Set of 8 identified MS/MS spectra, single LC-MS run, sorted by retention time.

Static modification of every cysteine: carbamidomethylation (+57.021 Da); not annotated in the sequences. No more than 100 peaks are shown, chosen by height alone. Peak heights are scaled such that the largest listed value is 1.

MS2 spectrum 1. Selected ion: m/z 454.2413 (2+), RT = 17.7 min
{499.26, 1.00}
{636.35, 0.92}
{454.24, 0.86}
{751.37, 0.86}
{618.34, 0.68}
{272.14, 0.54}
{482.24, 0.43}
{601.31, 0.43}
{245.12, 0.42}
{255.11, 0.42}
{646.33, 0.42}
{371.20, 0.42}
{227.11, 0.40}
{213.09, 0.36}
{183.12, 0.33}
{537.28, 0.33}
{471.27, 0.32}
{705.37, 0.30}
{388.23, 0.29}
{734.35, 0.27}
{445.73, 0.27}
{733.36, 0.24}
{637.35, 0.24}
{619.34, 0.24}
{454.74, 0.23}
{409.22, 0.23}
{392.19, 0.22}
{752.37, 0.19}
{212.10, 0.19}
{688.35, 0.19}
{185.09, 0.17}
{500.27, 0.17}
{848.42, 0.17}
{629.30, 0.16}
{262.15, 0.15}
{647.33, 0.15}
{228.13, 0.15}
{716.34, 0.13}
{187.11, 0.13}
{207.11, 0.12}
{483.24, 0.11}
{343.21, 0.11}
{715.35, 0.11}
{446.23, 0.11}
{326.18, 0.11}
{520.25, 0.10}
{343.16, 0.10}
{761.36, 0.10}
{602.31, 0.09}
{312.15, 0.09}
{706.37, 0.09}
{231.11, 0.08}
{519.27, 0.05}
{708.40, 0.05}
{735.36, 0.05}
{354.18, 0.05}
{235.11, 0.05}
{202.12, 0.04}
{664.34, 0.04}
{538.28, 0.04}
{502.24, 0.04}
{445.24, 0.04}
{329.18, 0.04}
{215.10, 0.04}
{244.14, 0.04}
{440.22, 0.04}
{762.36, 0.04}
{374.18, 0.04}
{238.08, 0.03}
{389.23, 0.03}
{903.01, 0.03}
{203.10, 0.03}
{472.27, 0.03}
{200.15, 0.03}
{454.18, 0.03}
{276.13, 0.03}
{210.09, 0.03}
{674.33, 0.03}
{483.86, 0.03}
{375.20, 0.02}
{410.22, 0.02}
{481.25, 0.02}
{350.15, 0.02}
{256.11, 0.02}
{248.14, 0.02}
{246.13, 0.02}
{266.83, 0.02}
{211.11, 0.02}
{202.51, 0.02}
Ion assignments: 262.15 (y2 +SR); 409.22 (y3 +F); 537.28 (y4 +Q); 636.35 (y5 +V); 751.37 (y6 +D); 272.14 (b2 +RD); 371.20 (b3 +V); 499.26 (b4 +Q); 646.33 (b5 +F); 733.36 (b6 +S); 245.12 (y2-NH3); 392.19 (y3-NH3); 519.27 (y4-H2O); 520.25 (y4-NH3); 618.34 (y5-H2O); 734.35 (y6-NH3); 255.11 (b2-NH3); 354.18 (b3-NH3); 481.25 (b4-H2O); 482.24 (b4-NH3); 629.30 (b5-NH3); 715.35 (b6-H2O); 716.34 (b6-NH3); 244.14 (a2); 343.21 (a3); 471.27 (a4); 705.37 (a6); 445.24 (precursor-H2O++); 445.73 (precursor-NH3++); 454.24 (precursor++); 187.11 (int(DV-CO)); 207.11 (int(FS-CO)); 215.10 (int(DV)); 228.13 (int(VQ)); 235.11 (int(FS)); 248.14 (int(QF-CO)); 276.13 (int(QF)); 343.16 (int(DVQ)); 375.20 (int(VQF)); 246.13 (y2-NH3 13C); 256.11 (b2-NH3 13C); 410.22 (y3 13C); 446.23 (precursor-NH3++ 13C); 454.74 (precursor++ 13C); 472.27 (a4 13C); 483.24 (b4-NH3 13C); 500.27 (b4 13C); 538.28 (y4 13C); 619.34 (y5-H2O 13C); 637.35 (y5 13C); 647.33 (b5 13C); 706.37 (a6 13C); 735.36 (y6-NH3 13C); 752.37 (y6 13C)
Best candidate: RDVQFSR
Confidence: confident

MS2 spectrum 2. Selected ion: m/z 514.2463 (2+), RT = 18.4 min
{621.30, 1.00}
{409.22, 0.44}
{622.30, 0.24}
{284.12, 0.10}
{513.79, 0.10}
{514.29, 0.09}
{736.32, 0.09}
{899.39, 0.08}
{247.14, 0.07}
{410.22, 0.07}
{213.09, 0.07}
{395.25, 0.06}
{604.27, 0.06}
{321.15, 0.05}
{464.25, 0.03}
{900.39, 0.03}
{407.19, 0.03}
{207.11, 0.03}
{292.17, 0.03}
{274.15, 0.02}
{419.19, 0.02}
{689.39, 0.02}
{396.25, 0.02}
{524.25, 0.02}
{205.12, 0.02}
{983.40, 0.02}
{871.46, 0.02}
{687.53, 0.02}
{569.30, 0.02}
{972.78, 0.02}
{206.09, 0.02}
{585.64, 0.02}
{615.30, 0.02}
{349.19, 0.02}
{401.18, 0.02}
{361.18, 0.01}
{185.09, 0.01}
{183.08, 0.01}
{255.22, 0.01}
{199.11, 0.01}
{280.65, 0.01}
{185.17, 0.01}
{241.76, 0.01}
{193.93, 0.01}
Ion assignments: 409.22 (y3 +AYR); 524.25 (y4 +D); 621.30 (y5 +P); 736.32 (y6 +D); 899.39 (y7 +Y); 292.17 (b2 +KY); 407.19 (b3 +D); 321.15 (y2-NH3); 604.27 (y5-NH3); 274.15 (b2-H2O); 185.09 (int(DP-CO)); 213.09 (int(DP)); 284.12 (int(PDA)); 410.22 (y3 13C); 622.30 (y5 13C); 900.39 (y7 13C)
Best candidate: KYDPDAYR
Confidence: confident

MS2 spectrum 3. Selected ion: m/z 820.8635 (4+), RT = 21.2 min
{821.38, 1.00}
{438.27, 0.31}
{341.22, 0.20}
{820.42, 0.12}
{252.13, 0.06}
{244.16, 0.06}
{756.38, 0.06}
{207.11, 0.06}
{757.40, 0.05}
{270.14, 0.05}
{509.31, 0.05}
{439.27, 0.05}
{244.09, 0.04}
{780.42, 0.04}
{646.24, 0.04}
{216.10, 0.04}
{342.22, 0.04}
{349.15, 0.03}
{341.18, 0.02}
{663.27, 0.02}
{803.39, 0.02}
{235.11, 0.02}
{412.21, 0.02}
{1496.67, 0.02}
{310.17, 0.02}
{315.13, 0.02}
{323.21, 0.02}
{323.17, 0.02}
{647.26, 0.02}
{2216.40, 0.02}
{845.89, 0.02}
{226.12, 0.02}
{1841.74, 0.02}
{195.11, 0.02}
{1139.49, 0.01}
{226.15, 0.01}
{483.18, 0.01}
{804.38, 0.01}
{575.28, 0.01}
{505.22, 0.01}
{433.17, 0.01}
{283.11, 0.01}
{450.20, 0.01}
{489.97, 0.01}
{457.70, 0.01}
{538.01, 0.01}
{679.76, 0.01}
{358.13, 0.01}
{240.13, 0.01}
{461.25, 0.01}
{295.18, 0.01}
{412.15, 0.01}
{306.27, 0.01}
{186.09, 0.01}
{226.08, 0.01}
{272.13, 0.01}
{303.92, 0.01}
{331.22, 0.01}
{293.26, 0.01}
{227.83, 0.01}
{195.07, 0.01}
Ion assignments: 244.16 (y2 +PK); 341.22 (y3 +P); 438.27 (y4 +P); 509.31 (y5 +A); 780.42 (y8 +AAE); 1496.67 (y14); 845.89 (y16++ +GH); 1139.49 (y23++); 235.11 (b2 +YA); 349.15 (b3 +N); 663.27 (b7); 226.15 (y2-H2O); 323.21 (y3-H2O); 646.24 (b7-NH3); 207.11 (a2); 186.09 (int(AN)); 195.11 (int(PP)); 216.10 (int(ASG)); 226.08 (int(NE-H2O)); 226.12 (int(GAP)); 240.13 (int(APA)); 244.09 (int(NE)); 252.13 (int(PAT-H2O)); 270.14 (int(PAT)); 315.13 (int(ANE)); 341.18 (int(APAT)); 358.13 (int(NEGG)); 412.21 (int(PATAA)); 342.22 (y3 13C); 439.27 (y4 13C)
Best candidate: YANEGGAPATAASGAADDGHDDKENDAAEAPPPK
Confidence: fairly confident

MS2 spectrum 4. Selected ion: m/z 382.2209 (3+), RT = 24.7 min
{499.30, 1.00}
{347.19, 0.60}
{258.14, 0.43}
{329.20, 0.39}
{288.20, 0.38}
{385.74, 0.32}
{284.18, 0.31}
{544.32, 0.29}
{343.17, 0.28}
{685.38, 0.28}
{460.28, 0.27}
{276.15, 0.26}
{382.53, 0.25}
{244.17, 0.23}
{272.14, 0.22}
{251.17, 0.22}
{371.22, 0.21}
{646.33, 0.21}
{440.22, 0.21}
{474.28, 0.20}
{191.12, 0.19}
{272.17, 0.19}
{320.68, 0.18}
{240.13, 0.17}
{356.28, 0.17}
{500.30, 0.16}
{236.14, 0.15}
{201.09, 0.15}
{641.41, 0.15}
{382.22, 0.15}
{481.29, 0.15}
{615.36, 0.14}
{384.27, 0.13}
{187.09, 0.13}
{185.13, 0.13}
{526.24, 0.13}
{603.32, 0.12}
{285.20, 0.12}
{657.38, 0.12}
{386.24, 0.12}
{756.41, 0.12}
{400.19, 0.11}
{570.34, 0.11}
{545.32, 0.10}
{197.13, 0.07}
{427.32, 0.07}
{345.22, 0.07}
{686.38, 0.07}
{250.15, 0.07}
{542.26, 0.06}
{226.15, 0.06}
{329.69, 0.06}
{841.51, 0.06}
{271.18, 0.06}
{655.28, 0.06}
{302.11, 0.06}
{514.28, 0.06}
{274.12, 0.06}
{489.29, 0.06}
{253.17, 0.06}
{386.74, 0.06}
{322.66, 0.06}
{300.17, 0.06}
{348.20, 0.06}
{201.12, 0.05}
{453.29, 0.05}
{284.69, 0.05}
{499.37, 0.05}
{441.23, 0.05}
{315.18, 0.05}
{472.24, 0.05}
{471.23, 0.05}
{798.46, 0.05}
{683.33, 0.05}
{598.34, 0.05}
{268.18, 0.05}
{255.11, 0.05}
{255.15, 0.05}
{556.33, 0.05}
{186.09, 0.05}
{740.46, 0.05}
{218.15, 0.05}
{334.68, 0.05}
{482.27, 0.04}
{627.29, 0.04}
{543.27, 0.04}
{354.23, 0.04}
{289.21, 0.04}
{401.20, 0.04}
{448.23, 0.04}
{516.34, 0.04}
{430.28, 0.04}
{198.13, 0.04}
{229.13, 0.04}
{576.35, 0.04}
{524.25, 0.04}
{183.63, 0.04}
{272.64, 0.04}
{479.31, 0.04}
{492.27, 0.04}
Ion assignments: 276.15 (y2 +EK); 347.19 (y3 +A); 460.28 (y4 +I); 285.20 (b2 +RK); 384.27 (b3 +V); 499.30 (b4 +D); 250.15 (b4++); 685.38 (b5 +W); 798.46 (b6 +I); 258.14 (y2-H2O); 268.18 (b2-NH3); 183.63 (b3-H2O++); 481.29 (b4-H2O); 482.27 (b4-NH3); 334.68 (b5-NH3++); 356.28 (a3); 657.38 (a5); 382.22 (precursor+++); 348.20 (y3 13C); 500.30 (b4 13C)
Best candidate: RKVDWIAEK
Confidence: confident

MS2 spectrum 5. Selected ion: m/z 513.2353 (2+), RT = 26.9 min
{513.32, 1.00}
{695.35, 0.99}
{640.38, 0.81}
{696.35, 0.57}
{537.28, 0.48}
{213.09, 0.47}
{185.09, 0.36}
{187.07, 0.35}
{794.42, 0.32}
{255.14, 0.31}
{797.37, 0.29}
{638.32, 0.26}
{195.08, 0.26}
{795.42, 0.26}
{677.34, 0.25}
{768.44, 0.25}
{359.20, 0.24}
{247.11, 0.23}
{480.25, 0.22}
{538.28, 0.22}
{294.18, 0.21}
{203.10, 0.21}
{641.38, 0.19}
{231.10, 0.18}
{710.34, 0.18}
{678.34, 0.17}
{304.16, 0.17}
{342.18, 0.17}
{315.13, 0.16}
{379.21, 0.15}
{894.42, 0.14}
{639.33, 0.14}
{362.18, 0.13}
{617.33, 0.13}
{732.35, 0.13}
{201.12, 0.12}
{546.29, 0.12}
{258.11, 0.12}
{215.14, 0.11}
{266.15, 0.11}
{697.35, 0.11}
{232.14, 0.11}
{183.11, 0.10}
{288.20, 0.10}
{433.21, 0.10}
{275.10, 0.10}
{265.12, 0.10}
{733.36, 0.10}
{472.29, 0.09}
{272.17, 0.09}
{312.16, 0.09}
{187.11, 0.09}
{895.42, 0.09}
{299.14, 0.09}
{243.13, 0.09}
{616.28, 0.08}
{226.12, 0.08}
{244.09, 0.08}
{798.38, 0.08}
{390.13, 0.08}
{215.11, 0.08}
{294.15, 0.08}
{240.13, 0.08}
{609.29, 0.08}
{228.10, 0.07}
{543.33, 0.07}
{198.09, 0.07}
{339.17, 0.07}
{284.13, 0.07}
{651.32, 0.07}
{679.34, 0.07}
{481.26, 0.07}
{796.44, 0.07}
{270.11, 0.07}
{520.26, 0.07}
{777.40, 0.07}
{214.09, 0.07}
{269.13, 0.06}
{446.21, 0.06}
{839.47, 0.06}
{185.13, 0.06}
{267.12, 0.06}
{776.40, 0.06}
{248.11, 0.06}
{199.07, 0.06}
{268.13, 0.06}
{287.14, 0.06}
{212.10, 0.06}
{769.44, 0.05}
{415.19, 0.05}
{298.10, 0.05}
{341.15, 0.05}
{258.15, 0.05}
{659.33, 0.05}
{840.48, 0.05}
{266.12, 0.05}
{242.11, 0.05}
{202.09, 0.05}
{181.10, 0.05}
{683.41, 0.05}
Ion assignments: 294.18 (y2 +FK); 480.25 (y4 +GE); 609.29 (y5 +E); 710.34 (y6 +T); 797.37 (y7 +S); 894.42 (y8 +P); 481.26 (y4 13C); 895.42 (y8 13C)
Best candidate: MPSTEGEFK
Confidence: fairly confident
Other possibilities: EYDALEER with an M+1 precursor (doubtful)
Probable co-eluting peptide: ETVGTGTFGR (2+, m/z 512.76): 231.10 (b2); 232.14 (y2); 537.28 (y5); 638.32 (y6); 695.35 (y7); 794.42 (y8)

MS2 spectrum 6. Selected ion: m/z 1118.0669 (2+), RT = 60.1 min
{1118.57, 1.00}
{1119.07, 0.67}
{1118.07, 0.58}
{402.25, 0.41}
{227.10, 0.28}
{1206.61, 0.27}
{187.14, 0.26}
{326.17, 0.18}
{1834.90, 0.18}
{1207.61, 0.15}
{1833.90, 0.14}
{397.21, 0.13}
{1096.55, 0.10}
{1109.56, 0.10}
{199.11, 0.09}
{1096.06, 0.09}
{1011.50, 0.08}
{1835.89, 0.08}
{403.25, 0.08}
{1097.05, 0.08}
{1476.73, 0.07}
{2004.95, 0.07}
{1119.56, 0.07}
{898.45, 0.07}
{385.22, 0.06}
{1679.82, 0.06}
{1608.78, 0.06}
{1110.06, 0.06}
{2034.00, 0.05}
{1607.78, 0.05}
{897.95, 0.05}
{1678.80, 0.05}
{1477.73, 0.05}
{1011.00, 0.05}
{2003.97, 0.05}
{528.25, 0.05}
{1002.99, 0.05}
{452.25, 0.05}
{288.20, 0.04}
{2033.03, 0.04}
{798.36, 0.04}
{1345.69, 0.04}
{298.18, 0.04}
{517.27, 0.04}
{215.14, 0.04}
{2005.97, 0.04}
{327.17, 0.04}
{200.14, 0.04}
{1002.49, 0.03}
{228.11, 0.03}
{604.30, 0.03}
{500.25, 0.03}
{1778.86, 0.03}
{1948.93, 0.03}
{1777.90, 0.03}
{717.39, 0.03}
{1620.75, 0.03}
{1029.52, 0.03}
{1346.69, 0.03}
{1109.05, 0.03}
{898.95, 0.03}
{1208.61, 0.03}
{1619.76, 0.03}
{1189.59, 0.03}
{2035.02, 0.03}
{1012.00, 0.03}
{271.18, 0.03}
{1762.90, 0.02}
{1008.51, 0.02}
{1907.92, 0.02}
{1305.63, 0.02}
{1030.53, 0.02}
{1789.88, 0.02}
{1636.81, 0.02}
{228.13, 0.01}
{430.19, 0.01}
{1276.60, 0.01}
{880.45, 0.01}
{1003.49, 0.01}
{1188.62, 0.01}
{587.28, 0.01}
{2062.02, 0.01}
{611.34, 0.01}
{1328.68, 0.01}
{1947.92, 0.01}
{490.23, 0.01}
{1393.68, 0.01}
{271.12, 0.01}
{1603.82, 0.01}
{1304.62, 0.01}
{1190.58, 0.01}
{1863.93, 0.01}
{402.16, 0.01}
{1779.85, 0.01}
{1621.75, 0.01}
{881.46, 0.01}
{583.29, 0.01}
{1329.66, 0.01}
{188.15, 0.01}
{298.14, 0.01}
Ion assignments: 288.20 (y2 +IR); 402.25 (y3 +N); 517.27 (y4 +D); 604.30 (y5 +S); 717.39 (y6 +L); 880.45 (y7 +Y); 1008.51 (y8 +Q); 1109.56 (y9 +T); 1206.61 (y10 +P); 897.95 (y15++); 1011.00 (y17++ +PE); 215.14 (b2 +TI); 611.34 (b6); 1029.52 (b9 +MMR); 1833.90 (b16); 1947.92 (b17 +N); 271.18 (y2-NH3); 385.22 (y3-NH3); 500.25 (y4-NH3); 587.28 (y5-NH3); 1189.59 (y10-NH3); 1345.69 (y11-NH3); 1476.73 (y12-NH3); 1678.80 (y14-NH3); 2003.97 (y17-NH3); 1002.49 (y17-NH3++); 187.14 (a2); 1109.05 (precursor-H2O++); 1118.07 (precursor++); 199.11 (int(PT)); 200.14 (int(NI-CO)); 227.10 (int(PE)); 228.13 (int(NI)); 326.17 (int(PEV)); 397.21 (int(PEVA)); 430.19 (int(LSDN)); 490.23 (int(PTQY)); 528.25 (int(PEVAM)); 188.15 (a2 13C); 228.11 (int(PE) 13C); 403.25 (y3 13C); 881.46 (y7 13C); 898.45 (y15++ 13C); 898.95 (y15++ 13C2); 1002.99 (y17-NH3++ 13C); 1003.49 (y17-NH3++ 13C2); 1011.50 (y17++ 13C); 1012.00 (y17++ 13C2); 1030.53 (b9 13C); 1118.57 (precursor++ 13C); 1119.07 (precursor++ 13C2); 1119.56 (precursor++ 13C3); 1207.61 (y10 13C); 1208.61 (y10 13C2); 1346.69 (y11-NH3 13C); 1477.73 (y12-NH3 13C); 1834.90 (b16 13C); 1835.89 (b16 13C2)
Best candidate: TIPEVAMMRPTQYLSDNIR
Confidence: confident

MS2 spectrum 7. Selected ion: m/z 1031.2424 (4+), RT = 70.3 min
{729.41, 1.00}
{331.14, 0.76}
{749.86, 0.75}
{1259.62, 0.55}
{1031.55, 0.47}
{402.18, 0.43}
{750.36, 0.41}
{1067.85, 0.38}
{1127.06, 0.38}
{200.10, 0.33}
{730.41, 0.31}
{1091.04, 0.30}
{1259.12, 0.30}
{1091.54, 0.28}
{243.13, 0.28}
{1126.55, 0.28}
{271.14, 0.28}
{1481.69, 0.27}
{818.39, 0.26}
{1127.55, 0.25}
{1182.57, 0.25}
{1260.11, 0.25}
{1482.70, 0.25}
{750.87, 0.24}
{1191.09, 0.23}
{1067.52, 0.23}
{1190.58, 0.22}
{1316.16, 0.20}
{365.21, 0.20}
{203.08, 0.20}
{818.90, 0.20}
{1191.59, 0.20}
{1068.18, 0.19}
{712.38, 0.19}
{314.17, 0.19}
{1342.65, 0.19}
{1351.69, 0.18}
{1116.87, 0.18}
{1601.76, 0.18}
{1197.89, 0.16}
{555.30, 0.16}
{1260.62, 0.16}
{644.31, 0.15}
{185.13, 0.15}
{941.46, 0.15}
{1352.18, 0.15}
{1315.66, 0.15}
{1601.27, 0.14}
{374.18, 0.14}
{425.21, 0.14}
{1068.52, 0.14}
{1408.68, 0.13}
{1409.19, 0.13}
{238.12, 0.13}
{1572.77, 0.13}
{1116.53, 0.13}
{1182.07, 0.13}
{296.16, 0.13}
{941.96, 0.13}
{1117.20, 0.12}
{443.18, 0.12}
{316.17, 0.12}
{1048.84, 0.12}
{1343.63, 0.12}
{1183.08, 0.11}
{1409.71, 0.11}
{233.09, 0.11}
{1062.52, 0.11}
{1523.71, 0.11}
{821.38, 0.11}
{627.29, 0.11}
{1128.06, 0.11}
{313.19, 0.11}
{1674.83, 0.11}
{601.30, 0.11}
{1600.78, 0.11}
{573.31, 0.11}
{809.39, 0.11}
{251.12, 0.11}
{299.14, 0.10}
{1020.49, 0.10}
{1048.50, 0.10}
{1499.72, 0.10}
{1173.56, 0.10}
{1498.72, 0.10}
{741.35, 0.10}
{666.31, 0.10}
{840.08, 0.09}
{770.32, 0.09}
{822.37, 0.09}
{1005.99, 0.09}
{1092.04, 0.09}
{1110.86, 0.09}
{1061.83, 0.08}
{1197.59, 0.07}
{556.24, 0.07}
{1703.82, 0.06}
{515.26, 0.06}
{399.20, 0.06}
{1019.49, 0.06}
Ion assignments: 729.41 (y6); 365.21 (y6++); 601.30 (y10++); 1498.72 (y13 +PAE); 749.86 (y13++); 818.39 (y14++ +H); 941.46 (y16++ +FV); 1005.99 (y17++ +E); 1062.52 (y18++ +I); 1091.04 (y19++ +G); 1126.55 (y20++ +A); 1190.58 (y21++ +Q); 1259.12 (y22++ +H); 1315.66 (y23++ +L); 1408.68 (y25++ +DA); 1048.50 (y28+++ +PTE); 1600.78 (y29++ +G); 1067.52 (y29+++); 1116.53 (y30+++ +F); 203.08 (b2 +MA); 331.14 (b3 +Q); 402.18 (b4 +A); 515.26 (b5 +L); 644.31 (b6 +E); 712.38 (y6-NH3); 1481.69 (y13-NH3); 741.35 (y13-NH3++); 809.39 (y14-H2O++); 1182.07 (y21-NH3++); 1342.65 (y24-NH3++); 185.13 (int(AL)); 200.10 (int(AQ)); 243.13 (int(LE)); 271.14 (int(AQA)); 296.16 (int(ALE-H2O)); 313.19 (int(QAL)); 314.17 (int(ALE)); 374.18 (int(LEM)); 443.18 (int(PTED)); 730.41 (y6 13C); 750.36 (y13++ 13C); 750.87 (y13++ 13C2); 818.90 (y14++ 13C); 941.96 (y16++ 13C); 1067.85 (y29+++ 13C); 1068.18 (y29+++ 13C2); 1068.52 (y29+++ 13C3); 1091.54 (y19++ 13C); 1092.04 (y19++ 13C2); 1116.87 (y30+++ 13C); 1117.20 (y30+++ 13C2); 1182.57 (y21-NH3++ 13C); 1183.08 (y21-NH3++ 13C2); 1191.09 (y21++ 13C); 1191.59 (y21++ 13C2); 1259.62 (y22++ 13C); 1260.11 (y22++ 13C2); 1260.62 (y22++ 13C3); 1316.16 (y23++ 13C); 1409.19 (y25++ 13C); 1482.70 (y13-NH3 13C); 1499.72 (y13 13C); 1601.27 (y29++ 13C); 1601.76 (y29++ 13C2)
Best candidate: MAQALEMFGPTEDALHQAGIEFVHPAEEVEDGNLNRR
Confidence: confident

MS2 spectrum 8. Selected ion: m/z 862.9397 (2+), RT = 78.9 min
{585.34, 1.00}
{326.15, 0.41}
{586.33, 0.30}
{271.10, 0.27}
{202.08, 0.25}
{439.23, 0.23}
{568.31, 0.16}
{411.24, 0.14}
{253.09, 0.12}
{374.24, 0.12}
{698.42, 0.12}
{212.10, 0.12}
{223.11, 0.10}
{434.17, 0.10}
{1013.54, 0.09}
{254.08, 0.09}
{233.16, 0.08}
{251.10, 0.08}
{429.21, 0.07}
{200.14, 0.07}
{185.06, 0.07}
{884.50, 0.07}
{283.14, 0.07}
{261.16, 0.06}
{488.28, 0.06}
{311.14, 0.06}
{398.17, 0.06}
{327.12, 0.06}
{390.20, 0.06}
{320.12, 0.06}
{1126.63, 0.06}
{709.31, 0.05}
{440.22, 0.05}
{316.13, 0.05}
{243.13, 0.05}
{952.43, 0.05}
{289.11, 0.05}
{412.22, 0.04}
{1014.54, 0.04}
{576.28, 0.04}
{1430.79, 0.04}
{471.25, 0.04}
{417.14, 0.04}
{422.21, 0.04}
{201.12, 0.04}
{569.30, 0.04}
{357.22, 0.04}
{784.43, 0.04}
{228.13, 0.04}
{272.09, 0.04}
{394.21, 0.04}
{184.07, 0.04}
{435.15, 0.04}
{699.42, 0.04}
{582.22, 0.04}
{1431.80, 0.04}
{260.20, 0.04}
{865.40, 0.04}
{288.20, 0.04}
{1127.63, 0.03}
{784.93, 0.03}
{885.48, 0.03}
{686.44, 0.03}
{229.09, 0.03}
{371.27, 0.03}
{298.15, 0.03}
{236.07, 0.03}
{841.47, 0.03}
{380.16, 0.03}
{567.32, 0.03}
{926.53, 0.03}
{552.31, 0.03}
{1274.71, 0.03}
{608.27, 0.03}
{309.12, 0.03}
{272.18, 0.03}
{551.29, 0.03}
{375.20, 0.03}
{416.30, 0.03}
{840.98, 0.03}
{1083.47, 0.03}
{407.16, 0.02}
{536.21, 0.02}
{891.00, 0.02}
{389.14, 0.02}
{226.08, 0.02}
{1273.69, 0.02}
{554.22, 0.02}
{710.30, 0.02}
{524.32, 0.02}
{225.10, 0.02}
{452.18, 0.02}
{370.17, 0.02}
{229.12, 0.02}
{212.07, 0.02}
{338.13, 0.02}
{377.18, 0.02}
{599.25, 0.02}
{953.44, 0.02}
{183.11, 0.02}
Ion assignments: 260.20 (y2 +IK); 374.24 (y3 +N); 488.28 (y4 +N); 585.34 (y5 +P); 698.42 (y6 +I); 884.50 (y7 +W); 1013.54 (y8 +E); 1126.63 (y9 +I); 1273.69 (y10 +F); 202.08 (b2 +NS); 289.11 (b3 +S); 452.18 (b4 +Y); 599.25 (b5 +F); 357.22 (y3-NH3); 471.25 (y4-NH3); 568.31 (y5-NH3); 184.07 (b2-H2O); 185.06 (b2-NH3); 271.10 (b3-H2O); 272.09 (b3-NH3); 434.17 (b4-H2O); 435.15 (b4-NH3); 582.22 (b5-NH3); 200.14 (int(NI-CO)); 212.10 (int(PN)); 223.11 (int(SY-CO)); 228.13 (int(NI)); 229.09 (int(NN)); 233.16 (int(FI-CO)); 243.13 (int(IE)); 251.10 (int(SY)); 261.16 (int(FI)); 283.14 (int(YF-CO)); 311.14 (int(YF)); 316.13 (int(EW)); 320.12 (int(SSY-H2O)); 326.15 (int(PNN)); 338.13 (int(SSY)); 380.16 (int(SYF-H2O)); 390.20 (int(FIE)); 398.17 (int(SYF)); 429.21 (int(IEW)); 439.23 (int(IPNN)); 576.28 (int(FIEW)); 1127.63 (y9 13C)
Best candidate: NSSYFIEWIPNNIK
Confidence: confident

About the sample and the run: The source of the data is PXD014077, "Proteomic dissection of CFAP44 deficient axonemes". organism=Leishmania mexicana MHOM/GT/2001/U1103. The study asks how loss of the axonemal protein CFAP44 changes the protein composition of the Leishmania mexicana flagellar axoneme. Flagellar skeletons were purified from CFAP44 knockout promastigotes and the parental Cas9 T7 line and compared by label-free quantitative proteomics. Experimental condition: strain: MHOM/GT/2001/U1103 Cas9 T7; material: flagellar skeletons (axonemes) of promastigotes; genotype: parental (Cas9 T7); extract: detergent- and salt-insoluble flagellar skeleton fraction. Protein cleavage by trypsin. Tandem mass spectra were obtained on Q Exactive by means of HCD fragmentation.